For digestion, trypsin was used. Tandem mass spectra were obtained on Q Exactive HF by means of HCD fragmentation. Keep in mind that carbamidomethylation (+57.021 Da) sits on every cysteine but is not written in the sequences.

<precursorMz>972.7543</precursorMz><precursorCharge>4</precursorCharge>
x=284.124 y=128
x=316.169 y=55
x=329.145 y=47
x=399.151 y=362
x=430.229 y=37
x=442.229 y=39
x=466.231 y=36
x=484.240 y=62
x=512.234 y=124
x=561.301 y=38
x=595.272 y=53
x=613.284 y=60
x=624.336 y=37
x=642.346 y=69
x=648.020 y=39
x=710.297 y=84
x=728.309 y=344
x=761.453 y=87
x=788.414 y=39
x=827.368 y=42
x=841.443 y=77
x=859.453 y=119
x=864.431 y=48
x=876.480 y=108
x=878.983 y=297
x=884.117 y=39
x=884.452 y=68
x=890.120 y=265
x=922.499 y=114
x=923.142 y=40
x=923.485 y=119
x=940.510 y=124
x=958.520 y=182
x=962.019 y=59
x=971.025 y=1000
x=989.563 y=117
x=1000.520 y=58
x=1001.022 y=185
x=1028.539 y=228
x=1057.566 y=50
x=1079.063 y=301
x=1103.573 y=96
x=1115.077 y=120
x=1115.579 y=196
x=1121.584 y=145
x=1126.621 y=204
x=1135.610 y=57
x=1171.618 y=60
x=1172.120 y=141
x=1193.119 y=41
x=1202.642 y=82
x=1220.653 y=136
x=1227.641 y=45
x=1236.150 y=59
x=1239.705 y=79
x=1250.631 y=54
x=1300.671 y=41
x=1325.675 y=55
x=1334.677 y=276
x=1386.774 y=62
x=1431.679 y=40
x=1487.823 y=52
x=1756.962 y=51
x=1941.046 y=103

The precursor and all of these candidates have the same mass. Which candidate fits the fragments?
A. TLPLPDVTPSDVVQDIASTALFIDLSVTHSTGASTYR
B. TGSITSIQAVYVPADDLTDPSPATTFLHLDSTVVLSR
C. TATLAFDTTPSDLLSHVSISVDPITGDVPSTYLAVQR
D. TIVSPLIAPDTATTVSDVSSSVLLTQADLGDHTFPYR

B
b and y ions matched: 0 for A, 25 for B, 1 for C and 2 for D.

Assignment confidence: confident, 99%
Assignments:
| m/z | ion |
|---|---|
| 284.124 | int PAD |
| 399.151 | int PADD |
| 430.229 | y8-NH3++ |
| 442.229 | b5-H2O |
| 512.234 | int PADDL |
| 613.284 | int PADDLT |
| 642.346 | b7-H2O |
| 761.453 | y7 |
| 788.414 | b8 |
| 841.443 | b9-H2O |
| 859.453 | b9 |
| 876.480 | y8 |
| 878.983 | y16++ |
| 890.120 | y25+++ |
| 922.499 | y17++ |
| 923.142 | y26+++ |
| 940.510 | b10-H2O |
| 958.520 | b10 |
| 962.019 | y18-H2O++ |
| 971.025 | y18++ |
| 989.563 | y9 |
| 1028.539 | y19++ |
| 1079.063 | y20++ |
| 1103.573 | b11-H2O |
| 1121.584 | b11 |
| 1126.621 | y10 |
| 1135.610 | y21++ |
| 1193.119 | y22++ |
| 1202.642 | b12-H2O |
| 1220.653 | b12 |
| 1239.705 | y11 |
| 1250.631 | y23++ |
| 1300.671 | b13-NH3 |
| 1325.675 | y25-H2O++ |
| 1334.677 | y25++ |
| 1386.774 | y12 |
| 1487.823 | y13 |
| 1756.962 | y16 |
| 1941.046 | y18 |